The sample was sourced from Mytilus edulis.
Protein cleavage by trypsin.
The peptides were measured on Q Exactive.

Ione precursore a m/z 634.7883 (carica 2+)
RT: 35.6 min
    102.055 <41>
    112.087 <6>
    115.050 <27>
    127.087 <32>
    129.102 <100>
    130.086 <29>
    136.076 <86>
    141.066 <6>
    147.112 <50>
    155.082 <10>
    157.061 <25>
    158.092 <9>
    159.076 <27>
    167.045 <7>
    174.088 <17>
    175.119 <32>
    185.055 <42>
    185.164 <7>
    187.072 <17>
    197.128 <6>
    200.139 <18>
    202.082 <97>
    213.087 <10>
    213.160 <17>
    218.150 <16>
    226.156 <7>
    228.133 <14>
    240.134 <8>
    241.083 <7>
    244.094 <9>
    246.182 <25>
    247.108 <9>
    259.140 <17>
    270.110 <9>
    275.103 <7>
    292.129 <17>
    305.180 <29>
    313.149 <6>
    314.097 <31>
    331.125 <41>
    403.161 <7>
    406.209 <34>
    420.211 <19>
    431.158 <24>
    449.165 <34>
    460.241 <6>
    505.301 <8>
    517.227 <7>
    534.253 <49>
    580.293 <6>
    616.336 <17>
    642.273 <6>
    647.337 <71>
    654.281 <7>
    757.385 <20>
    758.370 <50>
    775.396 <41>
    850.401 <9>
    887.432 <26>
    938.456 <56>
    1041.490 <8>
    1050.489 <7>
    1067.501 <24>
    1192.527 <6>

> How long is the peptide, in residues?
11 residues long.

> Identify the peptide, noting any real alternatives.
SNEYQLNDSAK, good

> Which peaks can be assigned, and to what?
129.102 = y1-H2O | 202.082 = b2 | 136.076 = Y immonium | 647.337 = y6 | 938.456 = y8 | 147.112 = y1 | 758.370 = y7-NH3 | 534.253 = y5 | 185.055 = b2-NH3 | 331.125 = b3 | 102.055 = E immonium | 775.396 = y7 | 314.097 = b3-NH3 | 130.086 = y1-NH3 | 305.180 = y3 | 159.076 = int SA | 1067.501 = y9 | 757.385 = y7-H2O | 420.211 = y4 | 200.139 = y2-H2O | 292.129 = int YQ | 174.088 = a2 | 218.150 = y2 | 228.133 = int LN | 244.094 = int NE | 517.227 = y5-NH3 | 141.066 = int SA-H2O